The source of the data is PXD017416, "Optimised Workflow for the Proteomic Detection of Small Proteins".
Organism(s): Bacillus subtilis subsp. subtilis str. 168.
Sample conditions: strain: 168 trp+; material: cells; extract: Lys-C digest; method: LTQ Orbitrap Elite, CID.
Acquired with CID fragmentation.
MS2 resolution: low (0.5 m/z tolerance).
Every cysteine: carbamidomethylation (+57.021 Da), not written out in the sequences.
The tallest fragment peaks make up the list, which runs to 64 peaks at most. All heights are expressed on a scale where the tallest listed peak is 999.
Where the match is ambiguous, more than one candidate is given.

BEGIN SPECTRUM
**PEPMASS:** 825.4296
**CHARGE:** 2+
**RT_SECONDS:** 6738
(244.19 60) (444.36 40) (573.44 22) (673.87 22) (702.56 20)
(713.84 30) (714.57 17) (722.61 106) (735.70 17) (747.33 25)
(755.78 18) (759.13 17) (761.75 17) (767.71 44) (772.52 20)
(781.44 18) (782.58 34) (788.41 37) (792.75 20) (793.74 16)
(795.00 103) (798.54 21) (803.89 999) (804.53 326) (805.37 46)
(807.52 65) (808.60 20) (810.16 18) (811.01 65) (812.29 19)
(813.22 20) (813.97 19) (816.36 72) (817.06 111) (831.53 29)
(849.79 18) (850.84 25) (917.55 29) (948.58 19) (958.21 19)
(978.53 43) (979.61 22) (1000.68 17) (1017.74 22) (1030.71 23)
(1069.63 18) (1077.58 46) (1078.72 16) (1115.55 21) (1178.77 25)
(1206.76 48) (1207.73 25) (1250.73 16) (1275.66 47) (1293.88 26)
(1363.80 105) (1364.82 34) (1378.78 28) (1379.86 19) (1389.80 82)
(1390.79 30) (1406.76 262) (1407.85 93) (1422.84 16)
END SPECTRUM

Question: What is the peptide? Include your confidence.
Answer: [+43.0058]-YPREIEFVESLPK
Conf.: 0.85

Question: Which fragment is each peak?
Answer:
| m/z | ion |
|---|---|
| 1406.76 | b(11) |
| 722.61 | y(12)^2+ |
| 1407.85 | b(11) isotope |
| 1389.80 | b(11)-NH3 |
| 244.19 | y(2) |
| 1206.76 | b(9) |
| 1275.66 | b(10)-H2O |
| 1077.58 | b(8) |
| 978.53 | b(7) |
| 444.36 | y(4) |
| 1390.79 | b(11)-NH3 isotope |
| 831.53 | b(6) |
| 1378.78 | a(11) |
| 1207.73 | b(9) isotope |
| 573.44 | y(5) |
| 673.87 | y(11)^2+ |
| 979.61 | b(7) isotope |
| 702.56 | b(5) |
| 1078.72 | b(8) isotope |

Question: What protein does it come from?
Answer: Uncharacterized acyl--CoA ligase YtcI (ytcI, C0SPB0), residues 493 to 505.